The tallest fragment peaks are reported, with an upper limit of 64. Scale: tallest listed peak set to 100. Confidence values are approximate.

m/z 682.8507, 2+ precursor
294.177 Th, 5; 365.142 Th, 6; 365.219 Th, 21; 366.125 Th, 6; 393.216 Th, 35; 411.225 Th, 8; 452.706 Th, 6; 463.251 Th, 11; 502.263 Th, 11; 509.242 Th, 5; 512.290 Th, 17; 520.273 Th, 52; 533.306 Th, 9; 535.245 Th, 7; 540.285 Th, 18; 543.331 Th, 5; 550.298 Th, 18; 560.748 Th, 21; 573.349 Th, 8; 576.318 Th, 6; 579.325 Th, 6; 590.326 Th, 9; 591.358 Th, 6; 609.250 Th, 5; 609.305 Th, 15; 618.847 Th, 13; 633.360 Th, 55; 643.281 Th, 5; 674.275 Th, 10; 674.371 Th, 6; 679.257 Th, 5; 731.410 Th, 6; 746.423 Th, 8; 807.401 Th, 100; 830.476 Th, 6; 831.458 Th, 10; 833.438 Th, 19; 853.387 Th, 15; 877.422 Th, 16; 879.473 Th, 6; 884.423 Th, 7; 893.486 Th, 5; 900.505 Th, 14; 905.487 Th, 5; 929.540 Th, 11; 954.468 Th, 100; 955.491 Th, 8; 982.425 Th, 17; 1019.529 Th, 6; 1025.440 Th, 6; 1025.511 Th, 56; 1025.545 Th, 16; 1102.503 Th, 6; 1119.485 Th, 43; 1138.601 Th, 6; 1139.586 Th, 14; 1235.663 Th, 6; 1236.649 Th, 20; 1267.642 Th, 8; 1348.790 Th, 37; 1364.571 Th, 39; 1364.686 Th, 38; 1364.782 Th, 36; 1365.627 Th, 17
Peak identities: b4-H2O = 393.216 | b4 = 411.225 | y5 = 463.251 | y6-H2O = 502.263 | y6 = 520.273 | b5-H2O = 540.285 | y7 = 633.360 | y8 = 807.401 | b8-H2O = 884.423 | y9 = 954.468 | y10 = 1025.511 | y11 = 1138.601 | y12 = 1235.663 | p = 1364.686
Peptide call: EPLAFC[+71.0371]LGTSGAK, probability 0.99
Modifications: propionamide on C6; Share of listed intensity explained: 45%; Protein: Long-chain fatty acid transport protein 1 (SLC27A1, Q6PCB7); Protein positions: 165-177; Protein's organism: Homo sapiens

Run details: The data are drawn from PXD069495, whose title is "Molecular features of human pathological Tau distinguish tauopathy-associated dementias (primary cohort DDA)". Sample origin: Homo sapiens. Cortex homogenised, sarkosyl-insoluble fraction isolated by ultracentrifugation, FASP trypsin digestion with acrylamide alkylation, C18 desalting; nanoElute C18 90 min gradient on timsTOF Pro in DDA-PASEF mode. Sample details: material: cerebral cortex; clinical group: Alzheimer disease; extract: sarkosyl-insoluble fraction. Proteolysis was carried out with trypsin. Data were collected on timsTOF Pro.